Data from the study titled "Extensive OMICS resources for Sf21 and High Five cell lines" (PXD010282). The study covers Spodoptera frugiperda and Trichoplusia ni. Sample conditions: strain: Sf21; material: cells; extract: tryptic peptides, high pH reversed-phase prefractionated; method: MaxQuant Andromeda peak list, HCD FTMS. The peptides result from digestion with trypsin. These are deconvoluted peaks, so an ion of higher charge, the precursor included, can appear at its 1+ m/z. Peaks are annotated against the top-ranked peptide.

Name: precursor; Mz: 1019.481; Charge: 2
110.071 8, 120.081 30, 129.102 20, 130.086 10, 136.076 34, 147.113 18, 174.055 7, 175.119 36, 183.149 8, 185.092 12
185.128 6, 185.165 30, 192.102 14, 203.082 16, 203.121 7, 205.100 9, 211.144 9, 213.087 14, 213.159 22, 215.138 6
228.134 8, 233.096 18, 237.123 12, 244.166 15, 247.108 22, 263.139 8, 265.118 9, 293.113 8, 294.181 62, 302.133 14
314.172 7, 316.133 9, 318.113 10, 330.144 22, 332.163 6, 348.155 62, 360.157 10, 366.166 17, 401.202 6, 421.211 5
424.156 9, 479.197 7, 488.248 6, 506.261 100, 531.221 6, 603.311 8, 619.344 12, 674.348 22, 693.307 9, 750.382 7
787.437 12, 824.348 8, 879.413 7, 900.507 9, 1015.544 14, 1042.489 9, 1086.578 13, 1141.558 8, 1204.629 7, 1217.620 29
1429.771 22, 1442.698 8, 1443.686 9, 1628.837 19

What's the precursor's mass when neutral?
It is 2036.947 Da, since (m/z − 1.00728) × 2 gives that value.

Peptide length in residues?
The peptide is 17 residues long.

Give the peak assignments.
immonium F	120.081
y1-H2O	129.102
y1-NH3	130.086
immonium Y	136.076
y1	147.113
int(LP-CO)	183.149
int(PD-CO)	185.092
int(TM-CO)	205.100
int(LP)	211.144
int(PD)	213.087
int(TM)	233.096
a2	237.123
b2-H2O	247.108
int(VY)	263.139
b2	265.118
int(YE)	293.113
y2	294.181
int(VSD)	302.133
int(DVV)	314.172
int(TMV)	332.163
b3-H2O	348.155
int(PDF)	360.157
b3	366.166
int(VSDV)	401.202
int(YEM)	424.156
b4-H2O	479.197
y4-H2O	488.248
y4	506.261
y5	619.344
y6	750.382
y8	1042.489
y9	1141.558
y12	1442.698

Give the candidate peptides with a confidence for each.
YTTMVSDVVYEMLPDFK
Posterior probability: 99%
Next best: none in contention

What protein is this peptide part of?
DNA replication licensing factor MCM7 (LOC118262492, A0A2H1V398, Spodoptera frugiperda), residues 73 to 89.